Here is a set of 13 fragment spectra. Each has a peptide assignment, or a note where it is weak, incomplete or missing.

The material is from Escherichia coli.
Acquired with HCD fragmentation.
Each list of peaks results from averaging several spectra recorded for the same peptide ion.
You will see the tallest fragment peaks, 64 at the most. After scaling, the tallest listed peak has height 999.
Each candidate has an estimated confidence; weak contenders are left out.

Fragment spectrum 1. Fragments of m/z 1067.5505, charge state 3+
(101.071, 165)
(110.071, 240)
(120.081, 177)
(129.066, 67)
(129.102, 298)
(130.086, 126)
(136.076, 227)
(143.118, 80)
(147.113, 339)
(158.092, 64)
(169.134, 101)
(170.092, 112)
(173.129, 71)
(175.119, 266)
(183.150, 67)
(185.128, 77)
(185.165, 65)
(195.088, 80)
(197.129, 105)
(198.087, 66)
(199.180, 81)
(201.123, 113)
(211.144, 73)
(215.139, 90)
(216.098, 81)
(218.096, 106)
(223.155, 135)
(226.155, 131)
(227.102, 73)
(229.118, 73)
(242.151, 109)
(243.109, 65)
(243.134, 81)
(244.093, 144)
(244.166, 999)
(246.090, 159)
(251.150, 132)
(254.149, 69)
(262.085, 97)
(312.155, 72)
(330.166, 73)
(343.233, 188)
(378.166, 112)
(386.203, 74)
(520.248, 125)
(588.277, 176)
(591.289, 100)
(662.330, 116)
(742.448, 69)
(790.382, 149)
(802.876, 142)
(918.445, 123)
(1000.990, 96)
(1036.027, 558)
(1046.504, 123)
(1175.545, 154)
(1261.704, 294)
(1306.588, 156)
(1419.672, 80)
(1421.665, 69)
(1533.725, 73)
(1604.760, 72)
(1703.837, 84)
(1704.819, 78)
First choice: HIGPDAAQQQEMLNAVGAQSLN[Deamidated]ALTGQIVPK
P(correct): 98%
Annotation: 101.071 is immonium Q, 110.071 is immonium H, 129.066 is GA internal, 129.102 is y1-H2O, 130.086 is y1-NH3, 147.113 is y1, 169.134 is VP-CO internal, 173.129 is SL-CO internal, 185.128 is AL internal, 197.129 is VP internal, 198.087 is QS-H2O internal, 201.123 is SL internal, 215.139 is LT internal, 216.098 is QS internal, 223.155 is a2, 226.155 is y2-H2O, 229.118 is LN[Deamidated] internal, 242.151 is QI internal, 244.166 is y2, 251.150 is b2, 343.233 is y3, 520.248 is b5, 588.277 is b11(2+), 591.289 is b6, 662.330 is b7, 742.448 is y7, 790.382 is b8, 802.876 is b15(2+), 918.445 is b9, 1046.504 is b10, 1175.545 is b11, 1306.588 is b12, 1419.672 is b13, 1533.725 is b14, 1604.760 is b15, 1703.837 is b16, 1704.819 is b16 iso1

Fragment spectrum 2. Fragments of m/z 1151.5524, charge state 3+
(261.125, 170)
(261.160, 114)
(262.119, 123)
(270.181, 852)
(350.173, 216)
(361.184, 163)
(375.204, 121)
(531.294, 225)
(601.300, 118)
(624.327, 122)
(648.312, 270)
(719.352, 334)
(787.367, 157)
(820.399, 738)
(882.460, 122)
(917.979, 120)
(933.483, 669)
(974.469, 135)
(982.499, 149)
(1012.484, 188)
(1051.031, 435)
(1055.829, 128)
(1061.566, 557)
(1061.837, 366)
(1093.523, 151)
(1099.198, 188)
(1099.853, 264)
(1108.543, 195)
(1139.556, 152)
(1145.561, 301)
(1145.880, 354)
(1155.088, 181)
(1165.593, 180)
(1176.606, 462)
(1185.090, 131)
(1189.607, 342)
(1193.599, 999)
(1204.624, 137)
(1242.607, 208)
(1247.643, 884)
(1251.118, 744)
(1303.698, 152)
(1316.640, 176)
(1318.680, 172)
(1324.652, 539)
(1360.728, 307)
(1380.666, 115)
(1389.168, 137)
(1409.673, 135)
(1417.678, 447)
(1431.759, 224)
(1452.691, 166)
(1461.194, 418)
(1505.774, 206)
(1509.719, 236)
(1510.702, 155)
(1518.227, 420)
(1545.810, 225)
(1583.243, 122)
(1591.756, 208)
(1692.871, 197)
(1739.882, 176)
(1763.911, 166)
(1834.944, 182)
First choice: GVLFN[Deamidated]SGEFN[Deamidated]GLDHEAAFNAIADKLTAMGVGER
P(correct): 99%
Annotation: 261.160 is LF internal, 262.119 is FN internal, 270.181 is b3, 361.184 is y3, 531.294 is y10(2+), 601.300 is b6-H2O, 624.327 is y12(2+), 648.312 is y6, 719.352 is y7, 787.367 is b8-H2O, 820.399 is y8, 882.460 is y17(2+), 917.979 is y18(2+), 933.483 is y9, 982.499 is y19(2+), 1051.031 is y20(2+), 1061.837 is y30(3+), 1108.543 is y21(2+), 1145.561 is prec-H2O(3+), 1145.880 is prec-NH3(3+), 1176.606 is y11, 1185.090 is y23-NH3(2+), 1193.599 is y23(2+), 1242.607 is y24-NH3(2+), 1247.643 is y12, 1251.118 is y24(2+), 1324.652 is y25(2+), 1360.728 is y13, 1389.168 is y26(2+), 1417.678 is y27(2+), 1431.759 is y14, 1452.691 is y28-NH3(2+), 1461.194 is y28(2+), 1545.810 is y15, 1583.243 is y30-H2O(2+), 1692.871 is y16, 1763.911 is y17, 1834.944 is y18

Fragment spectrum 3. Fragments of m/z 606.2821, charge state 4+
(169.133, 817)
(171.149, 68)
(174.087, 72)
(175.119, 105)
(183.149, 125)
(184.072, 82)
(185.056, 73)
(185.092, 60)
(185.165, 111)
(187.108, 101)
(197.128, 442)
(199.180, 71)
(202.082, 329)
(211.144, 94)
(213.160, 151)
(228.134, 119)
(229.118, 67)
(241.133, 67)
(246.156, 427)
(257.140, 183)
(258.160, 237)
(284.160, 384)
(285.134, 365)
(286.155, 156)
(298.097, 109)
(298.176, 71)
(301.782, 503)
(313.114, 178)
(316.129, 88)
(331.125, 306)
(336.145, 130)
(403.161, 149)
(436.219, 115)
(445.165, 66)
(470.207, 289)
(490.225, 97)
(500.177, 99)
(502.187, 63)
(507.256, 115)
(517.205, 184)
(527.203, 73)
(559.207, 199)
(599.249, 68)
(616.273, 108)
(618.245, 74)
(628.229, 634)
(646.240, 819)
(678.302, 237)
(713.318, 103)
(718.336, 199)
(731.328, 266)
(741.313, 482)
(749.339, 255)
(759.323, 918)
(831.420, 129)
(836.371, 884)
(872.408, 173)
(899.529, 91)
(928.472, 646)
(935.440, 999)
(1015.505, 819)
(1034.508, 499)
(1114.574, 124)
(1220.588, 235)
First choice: HFC[Carbamidomethyl]GGSLIN[Deamidated]SQWVVSAAHC[Carbamidomethyl]YK
P(correct): 99%
Annotation: 184.072 is GGS-H2O internal, 187.108 is VS internal, 202.082 is GGS internal, 229.118 is IN[Deamidated] internal, 257.140 is a2, 258.160 is WV-CO internal, 285.134 is b2, 286.155 is WV internal, 298.097 is HC[Carbamidomethyl] internal, 313.114 is N[Deamidated]SQ-H2O internal, 331.125 is N[Deamidated]SQ internal, 445.165 is b3, 470.207 is y3, 502.187 is b4, 517.205 is N[Deamidated]SQW internal, 559.207 is b5, 618.245 is a6, 628.229 is b6-H2O, 646.240 is b6, 678.302 is y5, 718.336 is y12(2+), 731.328 is a7, 741.313 is b7-H2O, 749.339 is y6, 759.323 is b7, 836.371 is y7, 872.408 is b8, 935.440 is y8, 1034.508 is y9, 1220.588 is y10

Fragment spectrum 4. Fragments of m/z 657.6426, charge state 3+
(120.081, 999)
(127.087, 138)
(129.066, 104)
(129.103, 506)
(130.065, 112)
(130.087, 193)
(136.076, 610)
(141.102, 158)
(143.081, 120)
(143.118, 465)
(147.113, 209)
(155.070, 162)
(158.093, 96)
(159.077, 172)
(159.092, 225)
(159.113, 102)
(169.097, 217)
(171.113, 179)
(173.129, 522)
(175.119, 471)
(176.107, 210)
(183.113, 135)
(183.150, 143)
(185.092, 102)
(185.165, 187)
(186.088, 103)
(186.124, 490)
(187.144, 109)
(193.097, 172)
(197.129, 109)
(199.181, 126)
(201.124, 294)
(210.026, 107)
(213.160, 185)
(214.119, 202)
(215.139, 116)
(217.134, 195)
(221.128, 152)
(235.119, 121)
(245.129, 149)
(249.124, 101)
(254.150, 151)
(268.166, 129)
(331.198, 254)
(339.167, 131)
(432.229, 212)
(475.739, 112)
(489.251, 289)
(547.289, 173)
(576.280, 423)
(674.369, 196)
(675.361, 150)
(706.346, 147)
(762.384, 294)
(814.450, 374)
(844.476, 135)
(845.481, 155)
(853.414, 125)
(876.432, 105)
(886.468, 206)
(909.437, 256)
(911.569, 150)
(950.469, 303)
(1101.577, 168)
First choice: GISNLNNMAM[Oxidation]FSVSGPGMK
P(correct): 55%
Competing matches: GISNLNNM[Oxidation]AMFSVSGPGMK, 35%
Same sequence; the site is what is uncertain.
Annotation (best match): 120.081 is immonium F, 129.103 is y1-H2O, 130.087 is y1-NH3, 143.118 is a2, 147.113 is y1, 171.113 is b2, 245.129 is y5(2+), 432.229 is y4, 489.251 is y5, 576.280 is y6, 762.384 is y8

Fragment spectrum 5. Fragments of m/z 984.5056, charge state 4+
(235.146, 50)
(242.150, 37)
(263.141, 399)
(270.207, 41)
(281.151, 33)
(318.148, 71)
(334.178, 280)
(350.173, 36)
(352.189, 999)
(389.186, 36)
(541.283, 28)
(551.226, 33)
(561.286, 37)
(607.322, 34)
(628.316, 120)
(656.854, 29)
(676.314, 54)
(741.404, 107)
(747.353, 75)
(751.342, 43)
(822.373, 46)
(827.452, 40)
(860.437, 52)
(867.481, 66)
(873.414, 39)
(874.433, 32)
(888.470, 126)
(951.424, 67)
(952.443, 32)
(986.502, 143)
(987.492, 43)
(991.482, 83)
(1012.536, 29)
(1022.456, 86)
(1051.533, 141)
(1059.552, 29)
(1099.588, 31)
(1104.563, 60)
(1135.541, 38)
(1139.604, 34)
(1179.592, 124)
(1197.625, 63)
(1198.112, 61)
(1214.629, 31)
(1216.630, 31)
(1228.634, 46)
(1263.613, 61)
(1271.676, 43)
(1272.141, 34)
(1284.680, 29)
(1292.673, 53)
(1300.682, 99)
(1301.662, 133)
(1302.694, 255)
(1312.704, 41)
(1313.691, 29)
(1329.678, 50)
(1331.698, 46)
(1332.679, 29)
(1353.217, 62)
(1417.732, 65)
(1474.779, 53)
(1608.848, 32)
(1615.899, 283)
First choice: GLM[Oxidation]AKPDGSIIETPITAN[Deamidated]FREGLN[Deamidated]VLQYFISTHGAR
P(correct): 90%
Annotation: 318.148 is b3, 389.186 is b4, 541.283 is y5, 628.316 is y6, 741.404 is y7, 873.414 is b9, 888.470 is y8, 986.502 is b10, 987.492 is b19(2+), 1051.533 is y9, 1099.588 is b11, 1179.592 is y10, 1228.634 is b12, 1292.673 is y11, 1301.662 is a13, 1329.678 is b13

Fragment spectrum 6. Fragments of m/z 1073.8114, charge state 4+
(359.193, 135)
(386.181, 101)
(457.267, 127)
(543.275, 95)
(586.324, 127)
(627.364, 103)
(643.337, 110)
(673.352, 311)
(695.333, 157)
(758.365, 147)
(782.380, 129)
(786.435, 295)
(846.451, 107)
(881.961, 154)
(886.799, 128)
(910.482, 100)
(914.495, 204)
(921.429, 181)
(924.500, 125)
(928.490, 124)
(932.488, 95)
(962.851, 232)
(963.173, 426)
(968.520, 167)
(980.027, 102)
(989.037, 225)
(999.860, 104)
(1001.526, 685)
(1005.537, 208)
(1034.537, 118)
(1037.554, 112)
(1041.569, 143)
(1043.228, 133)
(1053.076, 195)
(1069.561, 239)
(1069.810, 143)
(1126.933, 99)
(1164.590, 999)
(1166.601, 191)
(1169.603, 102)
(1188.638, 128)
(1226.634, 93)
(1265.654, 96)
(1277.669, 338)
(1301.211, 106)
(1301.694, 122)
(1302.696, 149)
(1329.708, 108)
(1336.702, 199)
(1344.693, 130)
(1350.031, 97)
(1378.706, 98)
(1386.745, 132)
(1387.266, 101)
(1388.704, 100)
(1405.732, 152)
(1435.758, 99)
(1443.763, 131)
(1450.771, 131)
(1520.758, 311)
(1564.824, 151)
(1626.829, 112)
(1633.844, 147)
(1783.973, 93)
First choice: HFTLKSDVLFNFNKATLKPEGQ[Deamidated]AALDQLYSQLSNLDPK
P(correct): 90%
Annotation: 359.193 is y3, 386.181 is b3, 586.324 is y5, 627.364 is b5, 643.337 is b11-NH3(2+), 673.352 is y6, 786.435 is y7, 846.451 is b14(2+), 881.961 is b15(2+), 910.482 is y25(3+), 914.495 is y8, 928.490 is b8, 932.488 is b16(2+), 963.173 is b26(3+), 980.027 is b17-H2O(2+), 989.037 is b17(2+), 1001.526 is y9, 1041.569 is b9, 1053.076 is b18(2+), 1069.561 is prec-NH3(4+), 1069.810 is prec-NH3(4+) iso1, 1126.933 is b30(3+), 1164.590 is y10, 1169.603 is b31(3+), 1188.638 is b10, 1265.654 is y23(2+), 1277.669 is y11, 1302.696 is b11, 1336.702 is y36(3+), 1386.745 is b25(2+), 1387.266 is b25(2+) iso1, 1388.704 is y12-NH3, 1405.732 is y12, 1435.758 is b26-NH3(2+), 1520.758 is y13, 1564.824 is b28(2+), 1633.844 is y14

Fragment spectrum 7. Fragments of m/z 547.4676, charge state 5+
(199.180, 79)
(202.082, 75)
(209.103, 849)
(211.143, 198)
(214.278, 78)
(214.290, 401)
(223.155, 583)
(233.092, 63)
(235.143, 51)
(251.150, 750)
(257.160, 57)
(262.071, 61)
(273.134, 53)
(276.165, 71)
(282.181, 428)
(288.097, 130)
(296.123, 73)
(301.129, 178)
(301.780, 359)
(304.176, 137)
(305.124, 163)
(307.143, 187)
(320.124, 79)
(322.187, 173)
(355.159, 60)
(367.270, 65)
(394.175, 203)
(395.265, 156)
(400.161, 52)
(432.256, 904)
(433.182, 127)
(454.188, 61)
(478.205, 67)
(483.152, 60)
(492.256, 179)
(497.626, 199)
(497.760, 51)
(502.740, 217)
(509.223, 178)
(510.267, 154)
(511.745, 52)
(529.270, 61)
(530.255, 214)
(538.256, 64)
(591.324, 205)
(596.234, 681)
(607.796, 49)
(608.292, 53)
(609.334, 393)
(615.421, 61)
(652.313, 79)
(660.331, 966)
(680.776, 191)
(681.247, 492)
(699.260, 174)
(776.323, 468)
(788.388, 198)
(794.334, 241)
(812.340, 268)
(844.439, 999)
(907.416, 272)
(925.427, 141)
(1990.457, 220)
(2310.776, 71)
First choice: HAISTVVPSRPVSHHSNNAGGGTSSNY
P(correct): 60%
Annotation: 209.103 is b2, 296.123 is y2, 304.176 is b3-H2O, 322.187 is b3, 492.256 is b5-H2O, 510.267 is b5, 591.324 is b6-H2O, 609.334 is b6

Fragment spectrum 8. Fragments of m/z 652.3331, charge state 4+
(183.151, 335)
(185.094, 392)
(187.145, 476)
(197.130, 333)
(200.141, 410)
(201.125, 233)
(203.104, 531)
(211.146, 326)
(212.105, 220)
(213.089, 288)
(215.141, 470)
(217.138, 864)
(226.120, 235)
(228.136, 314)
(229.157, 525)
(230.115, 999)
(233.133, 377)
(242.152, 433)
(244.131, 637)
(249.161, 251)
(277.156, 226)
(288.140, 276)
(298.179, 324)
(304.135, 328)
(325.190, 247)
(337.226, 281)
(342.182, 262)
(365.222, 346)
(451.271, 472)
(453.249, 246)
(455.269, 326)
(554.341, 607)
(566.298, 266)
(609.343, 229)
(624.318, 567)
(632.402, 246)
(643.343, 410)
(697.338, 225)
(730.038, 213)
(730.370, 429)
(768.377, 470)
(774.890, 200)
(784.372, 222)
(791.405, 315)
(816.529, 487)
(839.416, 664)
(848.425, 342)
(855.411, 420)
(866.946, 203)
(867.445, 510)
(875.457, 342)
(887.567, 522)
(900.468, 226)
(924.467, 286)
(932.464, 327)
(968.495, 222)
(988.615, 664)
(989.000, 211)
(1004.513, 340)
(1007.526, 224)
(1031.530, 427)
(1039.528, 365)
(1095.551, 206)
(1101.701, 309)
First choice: GVM[Oxidation]LQTLDSLWKEHLAAMDYLR
P(correct): 45%
Competing matches: GVMLQTLDSLWKEHLAAM[Oxidation]DYLR, 45%
Same sequence; the site is what is uncertain.
Annotation (best match): 304.135 is b3, 451.271 is y3, 566.298 is y4, 697.338 is y5, 768.377 is y6, 839.416 is y7, 866.946 is y14(2+), 875.457 is b15-H2O(2+), 924.467 is y15(2+), 1031.530 is y17(2+), 1095.551 is y18(2+)

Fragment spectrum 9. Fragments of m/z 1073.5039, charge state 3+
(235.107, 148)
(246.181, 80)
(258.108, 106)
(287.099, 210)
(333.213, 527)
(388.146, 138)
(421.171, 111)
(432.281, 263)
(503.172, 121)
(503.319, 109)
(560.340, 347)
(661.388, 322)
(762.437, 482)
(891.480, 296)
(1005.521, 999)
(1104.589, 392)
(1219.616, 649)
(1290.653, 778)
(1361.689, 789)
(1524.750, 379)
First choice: GNDTDTYALKDTN[Deamidated]GNLYAADVNETTGAVSVK
P(correct): 90%
Competing matches: GNDTDTYALKDTNGN[Deamidated]LYAADVNETTGAVSVK, 10%
Same sequence; the site is what is uncertain.
Annotation (best match): 235.107 is YA internal, 246.181 is y2, 258.108 is AAD internal, 287.099 is b3, 333.213 is y3, 388.146 is b4, 421.171 is YAAD internal, 432.281 is y4, 503.172 is b5, 503.319 is y5, 560.340 is y6, 661.388 is y7, 762.437 is y8, 891.480 is y9, 1005.521 is y10, 1104.589 is y11, 1219.616 is y12, 1290.653 is y13, 1361.689 is y14, 1524.750 is y15

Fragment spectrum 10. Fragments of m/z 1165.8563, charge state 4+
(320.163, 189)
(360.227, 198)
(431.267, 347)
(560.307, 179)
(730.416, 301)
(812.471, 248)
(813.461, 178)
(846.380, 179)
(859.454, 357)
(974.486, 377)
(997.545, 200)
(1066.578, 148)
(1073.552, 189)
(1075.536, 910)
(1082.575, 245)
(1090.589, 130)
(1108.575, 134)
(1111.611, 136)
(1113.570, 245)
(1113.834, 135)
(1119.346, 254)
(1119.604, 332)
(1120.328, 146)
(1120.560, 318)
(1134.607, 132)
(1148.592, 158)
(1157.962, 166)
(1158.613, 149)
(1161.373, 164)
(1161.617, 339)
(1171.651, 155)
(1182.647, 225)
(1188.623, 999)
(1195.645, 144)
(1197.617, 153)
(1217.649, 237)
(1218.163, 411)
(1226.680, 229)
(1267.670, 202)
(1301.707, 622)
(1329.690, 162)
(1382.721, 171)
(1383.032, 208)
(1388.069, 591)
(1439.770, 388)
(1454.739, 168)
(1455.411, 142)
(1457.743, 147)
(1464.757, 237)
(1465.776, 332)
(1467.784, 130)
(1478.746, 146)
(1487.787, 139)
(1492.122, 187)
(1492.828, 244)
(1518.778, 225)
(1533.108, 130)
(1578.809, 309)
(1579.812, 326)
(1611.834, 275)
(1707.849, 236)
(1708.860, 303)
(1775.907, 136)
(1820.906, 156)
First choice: GQPSKPFVGVLSAGIN[Deamidated]AASPNKELAKEFLEN[Deamidated]YLLTDEGLEAVNK
P(correct): 55%
Competing matches: GQPSKPFVGVLSAGIN[Deamidated]AASPN[Deamidated]KELAKEFLENYLLTDEGLEAVNK, 20%; GQPSKPFVGVLSAGINAASPN[Deamidated]KELAKEFLEN[Deamidated]YLLTDEGLEAVNK, 10%
Same sequence; the site is what is uncertain.
Annotation (best match): 360.227 is y3, 431.267 is y4, 560.307 is y5, 730.416 is y7, 859.454 is y8, 974.486 is y9, 997.545 is b10, 1075.536 is y10, 1113.570 is y19(2+), 1119.604 is y42(4+), 1120.560 is b32(3+), 1161.373 is prec-H2O(4+), 1161.617 is prec-NH3(4+), 1182.647 is b24(2+), 1188.623 is y11, 1218.163 is b25(2+), 1301.707 is y12, 1382.721 is y24-NH3(2+), 1439.770 is y25(2+), 1464.757 is y13, 1465.776 is y13 iso1, 1467.784 is b29-H2O(2+), 1518.778 is y27(2+), 1579.812 is y14, 1611.834 is y29(2+), 1708.860 is y15, 1775.907 is y33(2+)

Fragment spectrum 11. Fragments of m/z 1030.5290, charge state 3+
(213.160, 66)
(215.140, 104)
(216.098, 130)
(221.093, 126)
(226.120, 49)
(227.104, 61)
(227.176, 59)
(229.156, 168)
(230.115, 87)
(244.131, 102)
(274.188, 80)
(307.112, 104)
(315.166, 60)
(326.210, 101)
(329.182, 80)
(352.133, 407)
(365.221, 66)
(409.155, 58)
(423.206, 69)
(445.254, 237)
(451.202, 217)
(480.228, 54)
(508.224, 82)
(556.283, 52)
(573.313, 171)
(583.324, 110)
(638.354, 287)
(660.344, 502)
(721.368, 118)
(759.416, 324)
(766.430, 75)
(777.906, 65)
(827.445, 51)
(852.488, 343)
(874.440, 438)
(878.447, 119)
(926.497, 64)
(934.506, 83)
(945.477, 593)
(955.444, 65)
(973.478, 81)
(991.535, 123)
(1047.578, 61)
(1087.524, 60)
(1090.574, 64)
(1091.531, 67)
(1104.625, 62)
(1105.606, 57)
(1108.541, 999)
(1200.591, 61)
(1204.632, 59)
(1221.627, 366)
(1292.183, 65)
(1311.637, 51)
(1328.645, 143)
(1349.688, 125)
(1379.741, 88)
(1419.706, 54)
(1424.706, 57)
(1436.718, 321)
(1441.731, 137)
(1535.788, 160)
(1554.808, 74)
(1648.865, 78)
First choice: GYMVGPN[Deamidated]GPVNLQIIVSQLYADVSQGNVR
P(correct): 95%
Competing matches: GYMVGPNGPVN[Deamidated]LQIIVSQLYADVSQGNVR, 5%
Same sequence; the site is what is uncertain.
Annotation (best match): 213.160 is IV internal, 216.098 is SQ internal, 221.093 is b2, 227.176 is II internal, 274.188 is y2, 315.166 is VSQ internal, 329.182 is SQL internal, 352.133 is b3, 423.206 is a4, 445.254 is y4, 451.202 is b4, 480.228 is a5, 508.224 is b5, 556.283 is y5-NH3, 573.313 is y5, 660.344 is y6, 759.416 is y7, 874.440 is y8, 945.477 is y9, 955.444 is b10-H2O, 1108.541 is y10, 1221.627 is y11, 1328.645 is b13, 1349.688 is y12, 1419.706 is y13-NH3, 1424.706 is b14-NH3, 1436.718 is y13, 1441.731 is b14, 1535.788 is y14, 1554.808 is b15, 1648.865 is y15

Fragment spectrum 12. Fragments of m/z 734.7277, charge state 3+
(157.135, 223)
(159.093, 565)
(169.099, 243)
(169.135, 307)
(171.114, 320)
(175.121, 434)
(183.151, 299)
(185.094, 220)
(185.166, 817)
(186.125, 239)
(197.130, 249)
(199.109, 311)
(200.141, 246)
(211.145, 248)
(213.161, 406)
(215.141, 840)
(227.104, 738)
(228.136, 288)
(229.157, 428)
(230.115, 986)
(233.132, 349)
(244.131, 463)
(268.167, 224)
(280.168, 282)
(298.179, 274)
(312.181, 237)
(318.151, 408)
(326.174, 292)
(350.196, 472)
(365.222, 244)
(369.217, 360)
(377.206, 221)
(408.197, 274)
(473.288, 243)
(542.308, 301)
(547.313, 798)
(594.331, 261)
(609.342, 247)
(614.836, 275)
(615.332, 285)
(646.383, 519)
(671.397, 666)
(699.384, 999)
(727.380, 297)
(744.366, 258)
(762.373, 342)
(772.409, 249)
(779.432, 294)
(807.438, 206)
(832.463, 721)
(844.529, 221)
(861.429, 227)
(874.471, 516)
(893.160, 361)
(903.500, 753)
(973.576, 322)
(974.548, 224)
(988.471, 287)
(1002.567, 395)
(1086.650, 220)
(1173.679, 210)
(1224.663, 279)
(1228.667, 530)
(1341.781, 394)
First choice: GLM[Oxidation]LN[Deamidated]VTDPASIESVLEKIR
P(correct): 90%
Annotation: 171.114 is b2, 175.121 is y1, 200.141 is y3-NH3(2+), 318.151 is b3, 671.397 is y12(2+), 779.432 is y14(2+), 844.529 is y7, 973.576 is y8, 1086.650 is y9, 1173.679 is y10, 1341.781 is y12
Apparently also in the isolation window: VIPSIAYTEPEVAWVGLTEK, 3+, precursor 734.73. Ions: 213.161 is b2, 377.206 is y3, 547.313 is y5, 646.383 is y6, 832.463 is y7, 903.500 is y8, 1002.567 is y9, 1228.667 is y11

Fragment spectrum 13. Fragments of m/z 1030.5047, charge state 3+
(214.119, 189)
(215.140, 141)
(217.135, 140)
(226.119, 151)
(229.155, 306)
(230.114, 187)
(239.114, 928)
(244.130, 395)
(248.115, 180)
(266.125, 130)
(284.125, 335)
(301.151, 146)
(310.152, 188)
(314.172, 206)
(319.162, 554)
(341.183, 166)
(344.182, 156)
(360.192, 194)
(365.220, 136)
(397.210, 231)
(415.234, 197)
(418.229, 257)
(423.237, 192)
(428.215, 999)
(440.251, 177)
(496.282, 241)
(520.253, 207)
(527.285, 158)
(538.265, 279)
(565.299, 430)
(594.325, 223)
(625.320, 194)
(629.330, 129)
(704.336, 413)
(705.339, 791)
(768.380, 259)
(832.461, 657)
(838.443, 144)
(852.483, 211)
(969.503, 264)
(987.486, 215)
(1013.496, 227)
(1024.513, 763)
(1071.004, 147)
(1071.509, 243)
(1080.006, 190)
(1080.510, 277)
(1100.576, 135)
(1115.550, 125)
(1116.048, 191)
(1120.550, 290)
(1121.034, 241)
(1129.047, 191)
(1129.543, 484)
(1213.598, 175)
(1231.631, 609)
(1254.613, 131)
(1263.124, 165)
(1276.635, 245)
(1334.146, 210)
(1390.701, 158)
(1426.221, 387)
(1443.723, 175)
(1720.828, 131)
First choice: HTAIDGGTFQNEITDRN[Deamidated]VMGVPAVFVN[Deamidated]GK
P(correct): 50%
Competing matches: HTAIDGGTFQN[Deamidated]EITDRNVMGVPAVFVN[Deamidated]GK, 40%
Same sequence; the site is what is uncertain.
Annotation (best match): 215.140 is IT internal, 239.114 is b2, 301.151 is y3-H2O, 310.152 is b3, 319.162 is y3, 344.182 is EIT internal, 415.234 is PAVF internal, 418.229 is y4, 423.237 is b4, 520.253 is b5-H2O, 538.265 is b5, 565.299 is y5, 629.330 is PAVFVN[Deamidated] internal, 832.461 is y8, 1024.513 is prec-H2O(3+), 1071.004 is b20-H2O(2+), 1071.509 is b20-NH3(2+), 1080.006 is b20(2+), 1080.510 is b20(2+) iso1, 1120.550 is b21-H2O(2+), 1121.034 is b21-NH3(2+), 1129.543 is b21(2+), 1213.598 is b23(2+), 1254.613 is b24-NH3(2+), 1263.124 is b24(2+), 1276.635 is y24(2+), 1334.146 is y25(2+), 1390.701 is y26(2+), 1426.221 is y27(2+), 1443.723 is b27(2+)